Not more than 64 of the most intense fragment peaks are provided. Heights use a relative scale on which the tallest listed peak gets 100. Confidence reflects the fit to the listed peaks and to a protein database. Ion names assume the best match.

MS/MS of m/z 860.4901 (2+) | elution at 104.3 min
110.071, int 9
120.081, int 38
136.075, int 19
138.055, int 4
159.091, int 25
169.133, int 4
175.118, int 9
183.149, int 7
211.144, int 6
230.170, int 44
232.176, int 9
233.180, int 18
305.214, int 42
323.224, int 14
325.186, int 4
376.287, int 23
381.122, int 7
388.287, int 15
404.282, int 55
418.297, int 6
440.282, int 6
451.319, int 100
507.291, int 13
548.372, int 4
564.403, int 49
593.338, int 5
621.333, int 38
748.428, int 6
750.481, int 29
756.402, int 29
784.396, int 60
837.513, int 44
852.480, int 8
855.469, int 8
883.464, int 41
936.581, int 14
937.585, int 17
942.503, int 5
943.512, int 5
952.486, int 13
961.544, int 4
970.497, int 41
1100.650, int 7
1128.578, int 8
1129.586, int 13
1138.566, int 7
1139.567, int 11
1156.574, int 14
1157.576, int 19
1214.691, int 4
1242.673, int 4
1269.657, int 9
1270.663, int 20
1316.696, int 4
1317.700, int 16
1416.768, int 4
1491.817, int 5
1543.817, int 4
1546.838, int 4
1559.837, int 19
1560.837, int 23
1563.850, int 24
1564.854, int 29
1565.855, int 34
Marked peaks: y1 +K[TMTpro] at 451.32; y2 +I at 564.40; y3 +W at 750.48; y4 +S at 837.51; y5 +V at 936.58; y8 +CNY at 1316.70; b1 +[TMTpro]-V at 404.28; b2 +C at 507.29; b3 +N at 621.33; b4 +Y at 784.40; b5 +V at 883.46; b6 +S at 970.50; b7 +W at 1156.57; b8 +I at 1269.66; b6-H2O at 952.49; b7-H2O at 1138.57; a1 at 376.29; a3 at 593.34; a4 at 756.40; a5 at 855.47; a6 at 942.50; a7 at 1128.58; internal CNY at 381.12; Imm-Y at 136.08; Imm-W at 159.09; tag ion at 305.21; a6 13C at 943.51; b7 13C at 1157.58
Putative peptide: [TMTpro]-VCNYVSWIK[TMTpro] - 0.99
Chemical formula: C68[13C]14H128N14[15N]4O19S
Cleavages seen: 8 of 8

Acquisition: The biological source of the sample is Homo sapiens. Digest: trypsin. Note that the data were acquired on Orbitrap Exploris 480 with HCD fragmentation.